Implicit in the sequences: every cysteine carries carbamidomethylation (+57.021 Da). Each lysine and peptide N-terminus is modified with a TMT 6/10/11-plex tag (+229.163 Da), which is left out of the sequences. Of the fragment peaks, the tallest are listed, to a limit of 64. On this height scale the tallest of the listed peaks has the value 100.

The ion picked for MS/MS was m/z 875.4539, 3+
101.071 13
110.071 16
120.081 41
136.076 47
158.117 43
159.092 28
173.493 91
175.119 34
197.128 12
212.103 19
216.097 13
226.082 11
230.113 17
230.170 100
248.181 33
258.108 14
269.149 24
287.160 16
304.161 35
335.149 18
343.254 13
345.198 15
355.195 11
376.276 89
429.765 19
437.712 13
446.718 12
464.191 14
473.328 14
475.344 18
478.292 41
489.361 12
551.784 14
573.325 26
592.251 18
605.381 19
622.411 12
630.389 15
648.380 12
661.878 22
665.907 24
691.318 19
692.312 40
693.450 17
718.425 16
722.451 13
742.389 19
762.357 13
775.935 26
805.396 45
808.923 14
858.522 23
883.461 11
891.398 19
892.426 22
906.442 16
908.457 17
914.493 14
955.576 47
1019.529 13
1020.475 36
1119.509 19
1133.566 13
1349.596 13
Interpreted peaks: immonium Q = 101.071 | immonium F = 120.081 | immonium Y = 136.076 | immonium W = 159.092 | whole tag = 230.170 | b1 = 345.198 | PGVT internal = 355.195 | y1 = 376.276 | y6^2 = 429.765 | y7^2 = 478.292 | y3 = 605.381 | b5 = 805.396 | y6 = 858.522 | b6 = 906.442 | y7 = 955.576 | b7 = 1019.529
Peptide candidates: {"DPTFDTITYEWAPPGVTQK": 0.90}
PTMs: only the fixed ones
Molecular formula: C116[13C]8H184N24[15N]2O36
Mass error: -6.7 ppm
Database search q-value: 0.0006
Source protein: LIM and cysteine-rich domains protein 1 (LMCD1, Q5PXT2)
Protein positions: 110-128

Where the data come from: Species sampled: Sus scrofa domesticus. Experimental condition: strain: Large White; material: myocardial tissue. The digestion used trypsin. MS/MS on Orbitrap Fusion, fragmentation by HCD.